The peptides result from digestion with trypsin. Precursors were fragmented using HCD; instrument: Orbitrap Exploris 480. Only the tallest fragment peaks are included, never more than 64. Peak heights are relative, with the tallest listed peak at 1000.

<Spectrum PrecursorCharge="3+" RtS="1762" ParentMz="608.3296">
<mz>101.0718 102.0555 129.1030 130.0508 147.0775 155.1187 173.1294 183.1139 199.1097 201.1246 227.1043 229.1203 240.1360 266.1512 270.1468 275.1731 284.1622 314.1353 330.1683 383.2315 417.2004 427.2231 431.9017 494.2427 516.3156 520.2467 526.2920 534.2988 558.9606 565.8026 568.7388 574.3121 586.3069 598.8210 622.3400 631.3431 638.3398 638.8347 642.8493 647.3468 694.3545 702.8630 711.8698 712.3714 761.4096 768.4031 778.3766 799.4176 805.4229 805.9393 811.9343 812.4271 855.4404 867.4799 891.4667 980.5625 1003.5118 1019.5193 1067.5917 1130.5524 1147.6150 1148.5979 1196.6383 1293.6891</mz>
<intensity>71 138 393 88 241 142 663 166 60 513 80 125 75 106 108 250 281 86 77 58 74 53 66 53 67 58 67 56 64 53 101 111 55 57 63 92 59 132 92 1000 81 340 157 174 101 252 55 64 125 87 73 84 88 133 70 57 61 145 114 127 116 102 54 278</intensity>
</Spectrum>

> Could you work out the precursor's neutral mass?
1821.967 Da, found by subtracting 1.00728 from the m/z and multiplying the difference by 3.

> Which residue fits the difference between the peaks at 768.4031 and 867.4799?
They sit 99.0768 apart, and that matches valine (V) (residue mass 99.0684).

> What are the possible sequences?
LSTVEPESLVHDLQKQ [very strong]

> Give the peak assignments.
147.08 -> y1; 275.17 -> y2; 516.32 -> y4; 631.34 -> y5; 768.40 -> y6; 867.48 -> y7; 980.56 -> y8; 1067.59 -> y9; 534.30 -> y9++; 1196.64 -> y10; 598.82 -> y10++; 1293.69 -> y11; 647.35 -> y11++; 711.87 -> y12++; 761.41 -> y13++; 811.93 -> y14++; 855.44 -> y15++; 201.12 -> b2; 130.05 -> y1-NH3; 638.34 -> y11-H2O++; 638.83 -> y11-NH3++; 702.86 -> y12-H2O++; 183.11 -> b2-H2O; 284.16 -> b3-H2O; 383.23 -> b4-H2O; 173.13 -> a2; 199.11 -> int EP-CO; 227.10 -> int EP; 229.12 -> int VE; 314.14 -> int PES; 330.17 -> int TVE; 417.20 -> int STVE; 427.22 -> int TVEP; 494.24 -> int HDLQ; 526.29 -> int PESLV; 101.07 -> imm(Q); 102.06 -> imm(E); 712.37 -> y12++ isotope